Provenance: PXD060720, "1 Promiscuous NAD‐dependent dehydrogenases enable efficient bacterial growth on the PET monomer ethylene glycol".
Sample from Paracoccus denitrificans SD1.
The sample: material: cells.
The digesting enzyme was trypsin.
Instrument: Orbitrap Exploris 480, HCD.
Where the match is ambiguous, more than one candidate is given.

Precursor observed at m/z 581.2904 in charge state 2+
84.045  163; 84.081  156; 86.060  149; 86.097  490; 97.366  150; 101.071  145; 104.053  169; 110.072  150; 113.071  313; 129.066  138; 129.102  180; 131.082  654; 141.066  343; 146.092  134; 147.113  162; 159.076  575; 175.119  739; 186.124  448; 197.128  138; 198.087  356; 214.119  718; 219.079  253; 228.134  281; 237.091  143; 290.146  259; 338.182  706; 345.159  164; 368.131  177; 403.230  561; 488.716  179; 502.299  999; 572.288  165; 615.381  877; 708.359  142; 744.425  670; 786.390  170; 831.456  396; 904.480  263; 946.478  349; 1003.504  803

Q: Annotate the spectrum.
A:
- 84.05: imm(E-H2O)
- 86.10: imm(L/I)
- 131.08: a2
- 141.07: b2-H2O
- 159.08: b2
- 175.12: y1
- 198.09: b3-H2O
- 290.15: y2
- 403.23: y3
- 502.30: y4
- 572.29: precursor-H2O^2
- 615.38: y5
- 744.43: y6
- 831.46: y7
- 946.48: y8
- 1003.50: y9

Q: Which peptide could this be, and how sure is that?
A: GTGN[+0.9840]SEIVLDR, very strong

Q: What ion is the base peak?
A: The ion observed at m/z 502.299 is y4. It represents the last 4 residues (VLDR), charge 1+.

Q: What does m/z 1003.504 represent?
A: The peak at m/z 1003.504 is assigned to y9, which represents the last 9 residues (GNSEIVLDR), charge 1+.